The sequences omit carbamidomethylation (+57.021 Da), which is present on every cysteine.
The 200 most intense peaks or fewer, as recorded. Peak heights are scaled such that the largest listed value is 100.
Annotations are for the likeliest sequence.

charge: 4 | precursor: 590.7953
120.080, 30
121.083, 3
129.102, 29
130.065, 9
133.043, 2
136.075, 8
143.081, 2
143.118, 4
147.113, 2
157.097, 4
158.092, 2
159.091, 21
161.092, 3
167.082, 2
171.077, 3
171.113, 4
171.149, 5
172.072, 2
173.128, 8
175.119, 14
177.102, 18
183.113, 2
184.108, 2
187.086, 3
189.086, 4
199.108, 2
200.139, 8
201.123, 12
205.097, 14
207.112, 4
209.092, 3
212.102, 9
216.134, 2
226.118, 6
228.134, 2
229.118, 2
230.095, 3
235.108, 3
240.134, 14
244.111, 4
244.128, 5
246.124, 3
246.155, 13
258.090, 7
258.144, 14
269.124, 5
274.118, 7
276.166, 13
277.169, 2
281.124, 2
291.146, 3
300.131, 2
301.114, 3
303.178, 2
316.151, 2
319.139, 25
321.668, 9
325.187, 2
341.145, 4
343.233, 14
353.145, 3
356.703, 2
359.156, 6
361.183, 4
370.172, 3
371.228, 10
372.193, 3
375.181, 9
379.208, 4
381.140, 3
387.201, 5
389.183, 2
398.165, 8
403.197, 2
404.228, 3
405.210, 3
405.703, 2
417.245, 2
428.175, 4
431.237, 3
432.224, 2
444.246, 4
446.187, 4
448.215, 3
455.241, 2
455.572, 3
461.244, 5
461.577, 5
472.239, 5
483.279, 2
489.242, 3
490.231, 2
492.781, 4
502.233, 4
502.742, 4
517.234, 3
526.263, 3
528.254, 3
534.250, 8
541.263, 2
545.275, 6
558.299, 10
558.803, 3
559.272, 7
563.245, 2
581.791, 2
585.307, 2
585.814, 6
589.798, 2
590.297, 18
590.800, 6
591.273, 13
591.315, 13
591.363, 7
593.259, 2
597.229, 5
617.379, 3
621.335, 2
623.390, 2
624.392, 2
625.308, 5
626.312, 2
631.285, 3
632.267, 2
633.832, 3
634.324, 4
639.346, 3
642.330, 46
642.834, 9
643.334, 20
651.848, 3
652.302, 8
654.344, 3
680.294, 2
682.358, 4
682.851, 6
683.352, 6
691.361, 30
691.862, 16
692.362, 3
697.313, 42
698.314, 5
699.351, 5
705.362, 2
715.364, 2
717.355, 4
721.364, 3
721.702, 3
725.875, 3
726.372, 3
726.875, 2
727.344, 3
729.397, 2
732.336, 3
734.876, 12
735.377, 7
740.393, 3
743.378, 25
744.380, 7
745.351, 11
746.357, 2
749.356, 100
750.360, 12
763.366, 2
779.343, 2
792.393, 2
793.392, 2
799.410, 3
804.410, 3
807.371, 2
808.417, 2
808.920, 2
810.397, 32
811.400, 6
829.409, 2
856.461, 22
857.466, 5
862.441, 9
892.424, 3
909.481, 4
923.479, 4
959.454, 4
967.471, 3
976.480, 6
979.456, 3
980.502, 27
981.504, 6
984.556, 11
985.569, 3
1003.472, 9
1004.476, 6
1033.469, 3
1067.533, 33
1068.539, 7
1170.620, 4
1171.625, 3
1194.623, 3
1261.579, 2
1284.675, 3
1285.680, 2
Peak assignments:
- immonium F, 120.080
- immonium F isotope, 121.083
- y1-NH3, 158.092
- immonium W, 159.091
- b3-H2O++, 171.077
- y1, 175.119
- a2, 216.134
- b2-H2O, 226.118
- b2, 244.128
- int PNG, 269.124
- int NGE, 301.114
- y2, 303.178
- int DIS, 316.151
- y5++, 321.668
- b3-H2O, 341.145
- int KLT, 343.233
- b3, 359.156
- int EKL, 371.228
- y6++, 372.193
- int ISW, 387.201
- int PNGE, 398.165
- y3, 431.237
- a4, 444.246
- y12+++, 461.244
- y12+++ isotope, 461.577
- b4, 472.239
- b8++, 490.231
- y8++, 492.781
- int PNGEK, 526.263
- y4-NH3, 528.254
- b5-H2O, 541.263
- y4, 545.275
- b5, 559.272
- y10++, 585.814
- y5-NH3, 625.308
- y5-NH3 isotope, 626.312
- y11-H2O++, 633.832
- y11-NH3++, 634.324
- int PNGEKL, 639.346
- y5, 642.330
- y5 isotope, 643.334
- b12-NH3++, 680.294
- y12-H2O++, 682.358
- y12-NH3++, 682.851
- y12-NH3++ isotope, 683.352
- y12++, 691.361
- y12++ isotope, 691.862
- y12++ 2nd isotope, 692.362
- a6, 717.355
- y13-H2O++, 725.875
- y13-H2O++ isotope, 726.372
- y13-H2O++ 2nd isotope, 726.875
- b6-H2O, 727.344
- y13++, 734.876
- y13++ isotope, 735.377
- y6, 743.378
- y6 isotope, 744.380
- b6, 745.351
- b6 isotope, 746.357
- y14-H2O++, 799.410
- y14++, 808.417
- y14++ isotope, 808.920
- y7, 856.461
- y7 isotope, 857.466
- b7, 892.424
- b8, 979.456
- y8, 984.556
- y10, 1170.620
- y10 isotope, 1171.625
Rank 1: DKDISWFSPNGEKLTPNQQR (99%)
Formula: C103H158N30O34
Share of listed intensity explained: 37%
Source protein: Neural cell adhesion molecule 1 (NCAM1, P13591)
Protein positions: 49-68

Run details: Biological source: Homo sapiens. The peptides result from digestion with trypsin. Fragmented using HCD.